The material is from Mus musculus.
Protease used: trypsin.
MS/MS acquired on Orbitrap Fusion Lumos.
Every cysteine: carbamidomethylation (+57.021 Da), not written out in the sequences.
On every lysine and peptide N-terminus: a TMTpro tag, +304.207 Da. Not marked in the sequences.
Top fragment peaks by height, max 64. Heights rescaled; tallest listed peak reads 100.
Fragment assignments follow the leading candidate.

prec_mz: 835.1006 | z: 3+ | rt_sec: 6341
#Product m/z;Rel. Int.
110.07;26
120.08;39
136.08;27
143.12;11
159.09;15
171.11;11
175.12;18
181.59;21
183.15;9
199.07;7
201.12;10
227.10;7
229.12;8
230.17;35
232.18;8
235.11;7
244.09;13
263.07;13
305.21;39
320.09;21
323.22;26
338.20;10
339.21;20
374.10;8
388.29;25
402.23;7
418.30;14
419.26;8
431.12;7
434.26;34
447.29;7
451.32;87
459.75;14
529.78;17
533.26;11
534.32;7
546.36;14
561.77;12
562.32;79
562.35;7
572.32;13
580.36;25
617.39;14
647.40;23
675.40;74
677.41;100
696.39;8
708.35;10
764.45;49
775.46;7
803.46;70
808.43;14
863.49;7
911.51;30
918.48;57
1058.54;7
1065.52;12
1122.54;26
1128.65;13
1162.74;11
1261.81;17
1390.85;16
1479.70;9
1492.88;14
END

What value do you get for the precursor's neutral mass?
The expression (m/z − 1.00728) × 3 evaluates to 2502.280 Da.

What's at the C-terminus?
The residue is lysine (K).

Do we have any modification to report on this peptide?
Yes, this peptide has oxidation on M6.

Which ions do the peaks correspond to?
mz,ion
451.32,y(1) +K
580.36,y(2) +E
677.41,y(3) +P
339.21,y(3)++
764.45,y(4) +S
911.51,y(5) +F
434.26,b(1) +E
562.32,b(2) +Q
675.40,b(3) +L
803.46,b(4) +Q
918.48,b(5) +D
1065.52,b(6) +M[Oxidation]
1122.54,b(7) +G
1479.70,b(10) +LED
562.35,y(2)-H2O
1058.54,b(7)-CH4SO
534.32,a(2)
647.40,a(3)
775.46,a(4)
143.12,internal GL-CO
171.11,internal GL
201.12,internal DL-CO
227.10,internal PE
229.12,internal DL
235.11,internal FS
244.09,internal QD
263.07,internal DM[Oxidation]
320.09,internal DM[Oxidation]G
120.08,F immonium
305.21,intact tag

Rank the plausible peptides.
- EQLQDM[Oxidation]GLEDLFSPEK, probability 99%

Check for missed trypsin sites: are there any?
None were missed.

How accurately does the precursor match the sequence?
The calculated m/z comes out at 835.1009, for an error of -0.4 ppm.